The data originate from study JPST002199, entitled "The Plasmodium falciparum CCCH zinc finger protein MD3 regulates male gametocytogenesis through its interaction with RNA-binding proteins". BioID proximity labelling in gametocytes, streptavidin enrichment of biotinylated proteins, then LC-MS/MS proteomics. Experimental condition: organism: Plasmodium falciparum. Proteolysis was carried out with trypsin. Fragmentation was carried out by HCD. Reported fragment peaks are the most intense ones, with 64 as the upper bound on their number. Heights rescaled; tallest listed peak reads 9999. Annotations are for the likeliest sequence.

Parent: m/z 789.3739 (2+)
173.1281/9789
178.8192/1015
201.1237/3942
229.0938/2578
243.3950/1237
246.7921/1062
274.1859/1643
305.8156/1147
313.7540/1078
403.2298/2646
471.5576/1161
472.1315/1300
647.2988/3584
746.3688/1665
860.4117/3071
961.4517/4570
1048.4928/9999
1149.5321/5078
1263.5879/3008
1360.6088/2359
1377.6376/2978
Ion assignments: 274.1859 is y(2); 403.2298 is y(3); 647.2988 is y(5); 746.3688 is y(6); 860.4117 is y(7); 961.4517 is y(8); 1048.4928 is y(9); 1149.5321 is y(10); 1263.5879 is y(11); 1377.6376 is y(12); 201.1237 is b(2); 1360.6088 is y(12)-NH3; 173.1281 is a(2); 229.0938 is internal-NN
Proposed peptide: TVNNTSTNVEDEVR (confidence 0.99)
PTMs: none
Molecular formula: C62H104N20O28
Calculated monoisotopic mass: 1576.7329 Da
Error: +0.2 ppm
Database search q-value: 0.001
Cleavage: one end was not made by the enzyme